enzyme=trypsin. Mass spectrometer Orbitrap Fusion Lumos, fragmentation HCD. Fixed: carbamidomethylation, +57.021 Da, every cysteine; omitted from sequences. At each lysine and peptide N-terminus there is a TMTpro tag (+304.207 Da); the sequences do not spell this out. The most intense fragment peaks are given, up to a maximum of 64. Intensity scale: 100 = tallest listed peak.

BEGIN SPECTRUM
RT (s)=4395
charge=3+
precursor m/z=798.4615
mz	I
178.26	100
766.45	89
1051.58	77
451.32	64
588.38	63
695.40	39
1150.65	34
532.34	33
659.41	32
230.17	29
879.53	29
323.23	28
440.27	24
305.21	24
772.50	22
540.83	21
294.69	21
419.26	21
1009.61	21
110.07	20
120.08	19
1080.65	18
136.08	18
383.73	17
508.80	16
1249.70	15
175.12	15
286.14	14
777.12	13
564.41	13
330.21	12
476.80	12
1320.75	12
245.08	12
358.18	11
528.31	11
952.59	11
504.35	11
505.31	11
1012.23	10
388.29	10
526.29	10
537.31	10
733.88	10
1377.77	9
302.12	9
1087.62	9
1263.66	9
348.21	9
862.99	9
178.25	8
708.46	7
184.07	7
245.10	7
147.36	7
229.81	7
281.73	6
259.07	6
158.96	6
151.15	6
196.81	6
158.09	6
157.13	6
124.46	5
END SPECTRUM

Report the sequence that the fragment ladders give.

For precursor m/z 798.4615 and charge 3+: neutral mass 2392.363 Da.

y ladder as read from the C-terminus, with water plus a proton (19.018) as the base:
y1 451.32: +432.30 = K(+304.21)
y2 588.38: +137.06 = H
y3 659.41: +71.03 = A
y4 772.50: +113.09 = L/I
From the end of the y ladder to the whole peptide (MH+): 1620.87 = an unassigned stretch

With a proton (1.007) as the starting point, the b ladder from the N-terminus reads:
b1 419.26: +418.25 = N with the terminal +304.21
b2 532.34: +113.08 = L/I
b3 695.40: +163.06 = Y
b4 766.45: +71.05 = A
b5 879.53: +113.08 = L/I
b7 1051.58: +172.05 = maybe D + G; order not shown
b8 1150.65: +99.07 = V
b9 1249.70: +99.05 = V
b10 1320.75: +71.05 = A
b11 1377.77: +57.02 = G

From b 1377.77, y 772.50 and the neutral mass: 244.11 = maybe F + P, or L/I + M, or M(+15.99) + P; order not shown

That gives NLYAL(172.05 Da)VVAG(244.11 Da)LAHK; these steps do not settle the rest. L is written for L/I.

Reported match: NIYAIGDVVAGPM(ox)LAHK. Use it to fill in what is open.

GD accounts for the 172.05 gap (calc. 172.048).
PM(ox) accounts for the 244.11 gap (calc. 244.088).
Peptide mass: 2392.343 Da (calculated).

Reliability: probable, 85%
Runners-up: NIYAIGDVVAGP(ox)MLAHK - unlikely, 5%
Peak annotations for the first candidate: b4 766.45, b7 1051.58, y1 451.32, y2 588.38, b3 695.40, b8 1150.65, b2 532.34, y3 659.41, b5 879.53, intact tag 305.21, y4 772.50, y2^2 294.69, b1 419.26, y7-CH4SO 1009.61, immonium H 110.07, y8-CH4SO 1080.65, immonium Y 136.08, y6^2 508.80, b9 1249.70, int. IGD 286.14, precursor-CH4SO^3 777.12, y3^2 330.21, y6-CH4SO^2 476.80, b10 1320.75, int. PM(ox)L 358.18, y6-CH4SO 952.59, a2 504.35, y7-CH4SO^2 505.31, y7^2 537.31, b11 1377.77, int. GPM(ox) 302.12, int. PM(ox) 245.10